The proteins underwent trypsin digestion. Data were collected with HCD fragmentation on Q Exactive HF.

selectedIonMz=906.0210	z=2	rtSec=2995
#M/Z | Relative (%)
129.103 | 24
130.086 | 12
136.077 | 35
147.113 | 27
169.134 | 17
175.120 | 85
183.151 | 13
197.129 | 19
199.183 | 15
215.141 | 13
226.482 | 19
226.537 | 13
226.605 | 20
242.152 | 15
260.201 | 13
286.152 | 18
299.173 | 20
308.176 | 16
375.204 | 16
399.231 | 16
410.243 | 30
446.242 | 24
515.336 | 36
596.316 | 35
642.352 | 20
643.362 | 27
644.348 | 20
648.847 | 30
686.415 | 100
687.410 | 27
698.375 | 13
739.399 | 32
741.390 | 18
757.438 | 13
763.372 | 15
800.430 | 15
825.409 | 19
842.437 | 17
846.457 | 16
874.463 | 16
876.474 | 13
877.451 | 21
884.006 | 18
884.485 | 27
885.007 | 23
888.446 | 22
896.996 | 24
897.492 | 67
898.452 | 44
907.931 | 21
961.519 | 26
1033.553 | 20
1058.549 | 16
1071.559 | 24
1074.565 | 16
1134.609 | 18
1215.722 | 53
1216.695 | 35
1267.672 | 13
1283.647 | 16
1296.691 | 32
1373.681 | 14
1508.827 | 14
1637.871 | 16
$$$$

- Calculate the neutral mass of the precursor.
  Taking the proton mass 1.00728 off the m/z and then multiplying by 2 gives 1810.027 Da.

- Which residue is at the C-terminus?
  Arginine, written R.

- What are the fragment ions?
  y1 +R = 175.12 | y4 +VIQ = 515.34 | y10 = 1215.72 | y11 2+ +R = 686.42 | b2 +PV = 197.13 | b5 +QDR = 596.32 | b11 = 1296.69 | b11 2+ = 648.85 | b12 2+ +V = 698.38 | b13 +I = 1508.83 | y2-NH3 = 286.15 | y3-NH3 = 399.23 | a2 = 169.13 | precursor-H2O 2+ = 897.00 | precursor-NH3 2+ = 897.49

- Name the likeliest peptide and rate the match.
  - PVQDRPTLFLEVIQR (prob. 0.99)

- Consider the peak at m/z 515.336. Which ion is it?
  The peak at m/z 515.336 comes from y4, that is, the last 4 residues (VIQR), charge 1+.

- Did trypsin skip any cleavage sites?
  No, none.

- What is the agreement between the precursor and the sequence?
  +9.6 ppm, based on a calculated m/z of 906.0123.

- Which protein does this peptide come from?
  4-hydroxyphenylpyruvate dioxygenase (HPD, P32754), residues 339 to 353.